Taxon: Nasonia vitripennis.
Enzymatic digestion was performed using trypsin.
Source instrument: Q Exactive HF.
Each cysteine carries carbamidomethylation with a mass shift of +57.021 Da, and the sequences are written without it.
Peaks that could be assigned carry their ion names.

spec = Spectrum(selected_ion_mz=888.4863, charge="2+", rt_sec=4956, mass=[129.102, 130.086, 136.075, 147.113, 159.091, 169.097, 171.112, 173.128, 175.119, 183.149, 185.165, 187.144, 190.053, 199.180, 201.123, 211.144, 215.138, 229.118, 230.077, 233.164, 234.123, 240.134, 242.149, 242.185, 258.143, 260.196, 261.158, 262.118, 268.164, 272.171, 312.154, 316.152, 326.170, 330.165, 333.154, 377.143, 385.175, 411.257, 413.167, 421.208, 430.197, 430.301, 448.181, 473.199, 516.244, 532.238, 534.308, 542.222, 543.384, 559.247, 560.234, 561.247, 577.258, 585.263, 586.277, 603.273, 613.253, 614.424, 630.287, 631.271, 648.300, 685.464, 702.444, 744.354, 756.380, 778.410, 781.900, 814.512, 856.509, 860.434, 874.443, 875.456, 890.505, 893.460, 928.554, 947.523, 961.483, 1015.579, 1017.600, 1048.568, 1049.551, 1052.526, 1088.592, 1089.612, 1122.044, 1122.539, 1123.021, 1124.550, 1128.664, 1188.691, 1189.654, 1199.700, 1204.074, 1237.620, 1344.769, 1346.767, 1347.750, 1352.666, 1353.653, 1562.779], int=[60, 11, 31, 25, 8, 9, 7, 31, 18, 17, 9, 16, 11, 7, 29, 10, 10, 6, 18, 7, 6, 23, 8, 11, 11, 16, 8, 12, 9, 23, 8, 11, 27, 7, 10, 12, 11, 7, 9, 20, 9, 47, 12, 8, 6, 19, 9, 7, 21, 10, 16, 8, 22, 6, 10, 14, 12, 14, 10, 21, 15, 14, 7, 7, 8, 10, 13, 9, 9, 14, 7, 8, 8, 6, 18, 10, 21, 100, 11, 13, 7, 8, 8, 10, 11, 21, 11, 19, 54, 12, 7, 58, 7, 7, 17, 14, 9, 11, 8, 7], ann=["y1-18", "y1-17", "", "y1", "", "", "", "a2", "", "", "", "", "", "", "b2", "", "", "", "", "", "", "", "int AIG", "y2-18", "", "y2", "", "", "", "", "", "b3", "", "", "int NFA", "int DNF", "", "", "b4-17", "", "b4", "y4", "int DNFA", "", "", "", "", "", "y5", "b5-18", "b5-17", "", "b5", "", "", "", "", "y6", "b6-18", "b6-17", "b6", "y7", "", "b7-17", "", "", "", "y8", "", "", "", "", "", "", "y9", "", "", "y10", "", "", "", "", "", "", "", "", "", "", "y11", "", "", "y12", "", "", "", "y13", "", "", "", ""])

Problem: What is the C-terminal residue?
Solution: It is lysine (K).

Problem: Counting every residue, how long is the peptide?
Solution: The peptide has 17 residues.

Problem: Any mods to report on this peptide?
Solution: No, none.

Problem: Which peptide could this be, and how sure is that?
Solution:
#1 SLDNFAISNEAAIGLLK, probability 0.90

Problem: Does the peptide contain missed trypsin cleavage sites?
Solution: Zero.

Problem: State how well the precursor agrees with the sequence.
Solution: A theoretical m/z of 888.4805 puts the error at +6.5 ppm.

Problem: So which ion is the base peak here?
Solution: The peak at m/z 1015.579 is assigned to y10, which represents the last 10 residues (SNEAAIGLLK), charge 1+.